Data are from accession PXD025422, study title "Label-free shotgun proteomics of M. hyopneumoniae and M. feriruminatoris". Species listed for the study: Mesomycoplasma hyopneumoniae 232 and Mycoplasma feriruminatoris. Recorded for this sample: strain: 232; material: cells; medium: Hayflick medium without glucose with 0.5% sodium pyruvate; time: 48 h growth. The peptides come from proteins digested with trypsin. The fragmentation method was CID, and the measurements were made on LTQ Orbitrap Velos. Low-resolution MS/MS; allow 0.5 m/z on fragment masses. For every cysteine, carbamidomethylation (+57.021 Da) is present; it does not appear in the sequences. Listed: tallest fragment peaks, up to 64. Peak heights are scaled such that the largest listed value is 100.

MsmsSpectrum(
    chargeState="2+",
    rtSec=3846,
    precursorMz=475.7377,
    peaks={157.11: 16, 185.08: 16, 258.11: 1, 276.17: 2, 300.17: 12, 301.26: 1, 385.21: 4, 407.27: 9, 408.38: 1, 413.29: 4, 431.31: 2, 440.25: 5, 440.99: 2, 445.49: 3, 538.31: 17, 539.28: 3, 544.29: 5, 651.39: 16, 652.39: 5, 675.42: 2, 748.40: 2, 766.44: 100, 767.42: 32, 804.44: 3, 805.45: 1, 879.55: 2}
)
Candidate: ALDLMMEK
How sure: 0.99
PTMs: none
Molecular formula: C40H71N9O13S2
Monoisotopic mass: 949.4613 Da
Precursor mass error: -0.5 ppm
Bond coverage: 7 of 7
Source protein: Pyruvate dehydrogenase (Lipoamide) e1-beta chain (pdhB, Q601D8)
Peak assignments:
276.17: y2
407.27: y3
538.31: y4
651.39: y5
766.44: y6
879.55: y7
440.25: y7 2+
185.08: b2
300.17: b3
413.29: b4
544.29: b5
675.42: b6
804.44: b7
748.40: y6-H2O
431.31: y7-H2O 2+
157.11: a2
408.38: y3 isotope
539.28: y4 isotope
652.39: y5 isotope
767.42: y6 isotope
805.45: b7 isotope